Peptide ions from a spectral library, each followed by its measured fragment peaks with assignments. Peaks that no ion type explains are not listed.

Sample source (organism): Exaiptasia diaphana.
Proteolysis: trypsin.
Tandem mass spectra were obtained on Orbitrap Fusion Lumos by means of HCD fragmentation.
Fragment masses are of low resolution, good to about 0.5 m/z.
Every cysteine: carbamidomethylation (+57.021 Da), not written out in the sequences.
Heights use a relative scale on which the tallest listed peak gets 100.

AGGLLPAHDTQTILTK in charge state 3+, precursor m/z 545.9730
129.1 91 b2 or y1-H2O
147.1 45 y1
248.1 19 y2
361.4 26 y3
474.4 22 y4
528.8 38 y9++
582.1 34 b12++
613.0 100 y11++
638.4 24 b13++
669.6 35 y12++
703.5 19 y6
783.1 34 y15++
Assignment confidence: 99%

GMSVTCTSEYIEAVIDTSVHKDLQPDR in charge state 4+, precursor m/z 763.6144
136.1 75 immonium Y
157.1 21 y1-H2O
161.1 17 a2
175.2 36 y1
189.1 16 b2
258.2 26 b3-H2O or y4++
357.2 20 b4-H2O
387.3 20 y3
628.4 25 y5
706.0 64 y12++
743.3 25 y6
811.9 32 y14++
847.6 78 y15++
871.5 32 y7
872.5 18 y7 isotope
912.2 100 y16++
953.4 21 b9
968.8 52 y17++
1008.6 26 y8
1009.6 17 y8 isotope
1098.4 23 b10-H2O
1114.8 23 y19++
1158.4 35 y20++
1208.9 27 y21++
Assignment confidence: 99%

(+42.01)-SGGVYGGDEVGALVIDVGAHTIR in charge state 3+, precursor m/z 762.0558
136.1 31 immonium Y
159.1 19 a2
175.1 20 y1
187.1 21 b2
226.1 14 b3-H2O
244.2 100 b3
315.2 28 a4
343.2 40 b4
389.3 11 y3
526.4 12 y4
597.4 12 y5
633.2 12 y12++
654.4 26 y6
655.3 12 y6 isotope
661.6 20 y13++
753.5 22 y7
754.4 12 y7 isotope
868.5 36 y8
869.5 21 y8 isotope
963.6 14 y9-H2O or b10
971.7 29 y19++
981.6 54 y9
982.6 28 y9 isotope
1080.6 39 y10
1081.6 24 y10 isotope
1091.6 11 b12
1193.8 23 y11
1194.8 21 y11 isotope
1264.7 11 y12
1321.8 33 y13
1322.8 29 y13 isotope
Assignment confidence: 99%